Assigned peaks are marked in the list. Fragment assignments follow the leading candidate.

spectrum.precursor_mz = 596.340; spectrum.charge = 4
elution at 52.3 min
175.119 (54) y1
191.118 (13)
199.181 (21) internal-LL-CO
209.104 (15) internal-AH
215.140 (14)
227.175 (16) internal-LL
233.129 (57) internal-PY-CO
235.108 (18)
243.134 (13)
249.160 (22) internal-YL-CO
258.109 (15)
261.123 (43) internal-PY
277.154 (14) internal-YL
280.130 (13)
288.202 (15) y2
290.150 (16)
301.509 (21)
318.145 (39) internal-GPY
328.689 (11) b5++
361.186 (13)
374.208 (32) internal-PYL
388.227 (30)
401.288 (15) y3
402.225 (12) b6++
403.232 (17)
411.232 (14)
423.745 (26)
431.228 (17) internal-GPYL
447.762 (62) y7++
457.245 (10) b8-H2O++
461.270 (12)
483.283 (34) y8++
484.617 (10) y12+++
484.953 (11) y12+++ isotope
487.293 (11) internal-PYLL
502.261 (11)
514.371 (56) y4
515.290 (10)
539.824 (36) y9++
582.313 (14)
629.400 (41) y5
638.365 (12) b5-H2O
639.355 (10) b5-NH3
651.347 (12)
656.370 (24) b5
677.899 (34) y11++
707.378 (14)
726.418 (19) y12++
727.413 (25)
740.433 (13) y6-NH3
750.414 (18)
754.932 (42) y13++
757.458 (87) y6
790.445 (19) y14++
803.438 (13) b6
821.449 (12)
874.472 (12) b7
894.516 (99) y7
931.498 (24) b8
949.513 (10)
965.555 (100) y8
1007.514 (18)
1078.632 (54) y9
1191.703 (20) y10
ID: (cam)-KQKVDFAGPYLLAHQDLLIR (confidence 25%); else K(cam)QKVDFAGPYLLAHQDLLIR (confidence 25%); else KQK(cam)VDFAGPYLLAHQDLLIR (confidence 20%)
Localization is not certain.
Neutral mass: 2381.331 Da

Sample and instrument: In terms of species, the sample is from Streptomyces peucetius subsp. caesius. Digest: trypsin. Run on Q Exactive HF, fragmented with HCD.